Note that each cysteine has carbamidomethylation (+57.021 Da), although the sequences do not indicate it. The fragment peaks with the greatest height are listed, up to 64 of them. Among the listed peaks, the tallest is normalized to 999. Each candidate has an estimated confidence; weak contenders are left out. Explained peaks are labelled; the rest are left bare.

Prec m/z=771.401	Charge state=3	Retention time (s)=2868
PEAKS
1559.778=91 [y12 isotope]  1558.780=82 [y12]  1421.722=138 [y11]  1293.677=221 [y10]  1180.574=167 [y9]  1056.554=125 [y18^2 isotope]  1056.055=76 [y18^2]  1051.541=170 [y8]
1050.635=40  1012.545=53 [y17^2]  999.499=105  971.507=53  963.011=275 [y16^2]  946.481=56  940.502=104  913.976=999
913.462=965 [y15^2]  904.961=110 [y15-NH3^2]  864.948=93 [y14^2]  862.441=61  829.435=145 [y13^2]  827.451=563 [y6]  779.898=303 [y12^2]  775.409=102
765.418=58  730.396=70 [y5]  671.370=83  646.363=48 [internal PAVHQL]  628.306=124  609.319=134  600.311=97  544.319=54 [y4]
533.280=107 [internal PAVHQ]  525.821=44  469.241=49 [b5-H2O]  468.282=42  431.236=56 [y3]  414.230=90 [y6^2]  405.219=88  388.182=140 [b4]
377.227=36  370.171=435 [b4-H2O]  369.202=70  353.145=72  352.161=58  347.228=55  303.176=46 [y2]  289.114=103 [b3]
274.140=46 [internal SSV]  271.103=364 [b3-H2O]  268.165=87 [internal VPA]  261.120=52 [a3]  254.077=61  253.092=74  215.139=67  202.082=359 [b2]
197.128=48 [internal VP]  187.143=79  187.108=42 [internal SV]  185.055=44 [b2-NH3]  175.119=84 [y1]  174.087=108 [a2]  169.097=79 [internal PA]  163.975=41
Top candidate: NSSVVPAVHQLESHPWLQQR (99%)
Modified residues: none; Calculated monoisotopic mass: 2311.1822 Da; Share of listed intensity explained: 68%; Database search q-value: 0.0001; Source protein: D-xylose reductase [NAD(P)H] (ASPBRDRAFT_174976, A0A1L9UR43); Location: 168-187; Species: Aspergillus brasiliensis

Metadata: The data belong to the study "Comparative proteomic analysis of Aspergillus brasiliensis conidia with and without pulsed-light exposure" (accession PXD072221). The sample analysed here came from Aspergillus brasiliensis CBS 101740. Conditions of this sample: strain: CBS 101740; material: conidia; treatment: pulsed light; dose: 1.24 J/cm2. Protein cleavage by trypsin. These spectra were measured on Q Exactive HF.